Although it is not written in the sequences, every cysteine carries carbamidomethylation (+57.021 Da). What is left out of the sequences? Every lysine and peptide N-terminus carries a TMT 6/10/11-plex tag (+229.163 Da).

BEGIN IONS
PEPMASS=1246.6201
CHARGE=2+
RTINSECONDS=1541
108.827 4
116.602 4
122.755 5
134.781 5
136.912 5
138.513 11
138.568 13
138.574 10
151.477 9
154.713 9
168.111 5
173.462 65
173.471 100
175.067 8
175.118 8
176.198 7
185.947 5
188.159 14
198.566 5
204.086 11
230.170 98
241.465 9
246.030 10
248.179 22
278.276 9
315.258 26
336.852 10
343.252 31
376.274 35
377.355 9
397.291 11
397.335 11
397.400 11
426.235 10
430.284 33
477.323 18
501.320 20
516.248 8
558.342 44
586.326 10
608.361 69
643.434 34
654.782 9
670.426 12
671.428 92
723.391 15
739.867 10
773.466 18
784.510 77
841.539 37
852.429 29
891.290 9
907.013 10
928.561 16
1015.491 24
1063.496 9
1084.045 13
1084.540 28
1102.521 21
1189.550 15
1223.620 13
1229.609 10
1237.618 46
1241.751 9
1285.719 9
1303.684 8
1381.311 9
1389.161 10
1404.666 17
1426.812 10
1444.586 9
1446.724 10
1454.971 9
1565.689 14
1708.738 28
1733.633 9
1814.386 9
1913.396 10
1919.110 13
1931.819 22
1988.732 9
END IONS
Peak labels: intact tag = 230.170; a1 = 315.258; b1 = 343.252; y1 = 376.274; b2 = 430.284; y2 = 477.323; b3 = 501.320; b4 = 558.342; y3 = 608.361; a5 = 643.434; b5 = 671.428; y4 = 723.391; b6 = 784.510; y5 = 852.429; b8 = 928.561; y6 = 1015.491; y7 = 1102.521; y8 = 1189.550; prec-H2O++ = 1237.618; b11 = 1303.684; y13 = 1708.738
Peptide call: LSAGLIGSCTNSSYEDMTK [99%]
Mods: only the fixed ones
Molecular formula: C99[13C]8H176N24[15N]2O37S2
Monoisotopic mass: 2491.2340 Da
Error: -3.4 ppm
Matched intensity: 50%
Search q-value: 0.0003
Source protein: Aconitate hydratase, mitochondrial (CTHT_0062780, G0SE79)
Location: 399-417
Precursor neutral mass: 2491.226 Da
Residues whose order the peaks leave open: G7-S8, C9-N11

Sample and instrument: In terms of species, the sample is from Thermochaetoides thermophila. Recorded for this sample: strain: CGMCC 3.17990; material: mycelium; medium: CCM medium; time: 3 days growth; temperature: 30, 50 and 55 °C mixed in one TMT set; fraction: 4. Proteins were subjected to digestion with trypsin. Precursors were fragmented using HCD; instrument: Q Exactive Plus.